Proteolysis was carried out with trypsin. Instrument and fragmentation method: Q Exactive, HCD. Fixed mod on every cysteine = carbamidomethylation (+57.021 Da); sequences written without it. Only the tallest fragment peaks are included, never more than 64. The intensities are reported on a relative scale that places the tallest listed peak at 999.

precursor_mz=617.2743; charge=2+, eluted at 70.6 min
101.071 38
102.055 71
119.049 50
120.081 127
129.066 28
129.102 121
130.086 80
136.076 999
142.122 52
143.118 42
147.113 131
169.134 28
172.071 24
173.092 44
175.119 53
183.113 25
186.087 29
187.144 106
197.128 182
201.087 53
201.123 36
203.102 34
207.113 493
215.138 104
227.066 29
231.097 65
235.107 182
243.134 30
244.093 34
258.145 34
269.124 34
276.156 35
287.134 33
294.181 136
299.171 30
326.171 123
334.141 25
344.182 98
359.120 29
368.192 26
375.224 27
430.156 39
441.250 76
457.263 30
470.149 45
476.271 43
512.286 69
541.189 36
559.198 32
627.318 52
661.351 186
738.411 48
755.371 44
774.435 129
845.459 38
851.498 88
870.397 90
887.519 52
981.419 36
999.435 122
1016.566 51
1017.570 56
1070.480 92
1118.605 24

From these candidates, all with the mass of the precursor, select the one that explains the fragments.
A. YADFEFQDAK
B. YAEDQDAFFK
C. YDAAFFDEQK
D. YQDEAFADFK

B, peptide YAEDQDAFFK. The counts of b and y ions that match are 4 for A, 10 for B, 2 for C and 4 for D.

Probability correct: 0.99
What each peak is: imm(Y) = 136.076 | a2 = 207.113 | b2 = 235.107 | y2 = 294.181 | y1 = 147.113 | imm(F) = 120.081 | y8 = 999.435 | y1-H2O = 129.102 | y9 = 1070.480 | y7 = 870.397 | y1-NH3 = 130.086 | y3 = 441.250 | imm(E) = 102.055 | y4 = 512.286 | int AE = 201.087 | y5 = 627.318 | y6 = 755.371 | int AE-CO = 173.092 | int DQDA = 430.156 | imm(Q) = 101.071 | int DQ = 244.093 | int DQD = 359.120 | int DAF = 334.141
Likely co-fragmented peptide: LTELLGQTVEK (2+), giving b2 = 215.138 | y2 = 276.156 | b3 = 344.182 | y3 = 375.224 | b4 = 457.263 | y4 = 476.271 | y6 = 661.351 | y7 = 774.435 | y8 = 887.519 | y9 = 1016.566